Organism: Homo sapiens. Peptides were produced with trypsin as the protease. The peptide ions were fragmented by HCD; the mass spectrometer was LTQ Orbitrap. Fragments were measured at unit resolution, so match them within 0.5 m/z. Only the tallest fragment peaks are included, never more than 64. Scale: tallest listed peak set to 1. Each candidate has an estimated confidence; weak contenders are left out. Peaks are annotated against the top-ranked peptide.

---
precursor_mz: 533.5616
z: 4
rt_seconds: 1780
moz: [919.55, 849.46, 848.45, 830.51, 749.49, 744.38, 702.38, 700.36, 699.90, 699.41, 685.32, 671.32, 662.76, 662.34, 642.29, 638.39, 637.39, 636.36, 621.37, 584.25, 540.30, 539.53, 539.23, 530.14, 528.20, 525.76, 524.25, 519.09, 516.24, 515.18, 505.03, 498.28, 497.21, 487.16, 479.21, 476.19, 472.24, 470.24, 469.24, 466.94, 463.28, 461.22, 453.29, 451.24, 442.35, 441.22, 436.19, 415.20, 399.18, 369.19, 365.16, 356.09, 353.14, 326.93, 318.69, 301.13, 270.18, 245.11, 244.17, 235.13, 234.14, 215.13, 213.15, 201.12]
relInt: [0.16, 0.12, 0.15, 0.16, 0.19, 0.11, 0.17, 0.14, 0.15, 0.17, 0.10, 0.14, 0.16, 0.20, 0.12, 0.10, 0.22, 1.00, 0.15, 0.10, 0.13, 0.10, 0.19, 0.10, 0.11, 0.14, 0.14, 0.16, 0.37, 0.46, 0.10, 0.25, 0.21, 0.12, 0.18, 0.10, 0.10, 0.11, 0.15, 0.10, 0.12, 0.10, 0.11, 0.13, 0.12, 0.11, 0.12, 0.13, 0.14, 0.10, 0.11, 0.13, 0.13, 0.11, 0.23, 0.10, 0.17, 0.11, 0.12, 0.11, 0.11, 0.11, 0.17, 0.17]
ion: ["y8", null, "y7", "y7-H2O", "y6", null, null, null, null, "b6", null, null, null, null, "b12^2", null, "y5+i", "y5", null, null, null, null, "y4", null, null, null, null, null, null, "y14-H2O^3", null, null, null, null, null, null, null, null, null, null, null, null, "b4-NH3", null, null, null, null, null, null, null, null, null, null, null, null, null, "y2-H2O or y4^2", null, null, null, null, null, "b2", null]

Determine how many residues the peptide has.
A total of 19 residues.

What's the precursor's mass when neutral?
By the relation M = (m/z − 1.00728) × 4, M is 2130.217 Da.

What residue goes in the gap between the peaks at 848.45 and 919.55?
gap=71.10; residue=alanine (A); residue mass=71.04

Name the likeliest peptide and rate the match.
VLEKTKDGLEVAVLPHNIR
Probability correct: 99%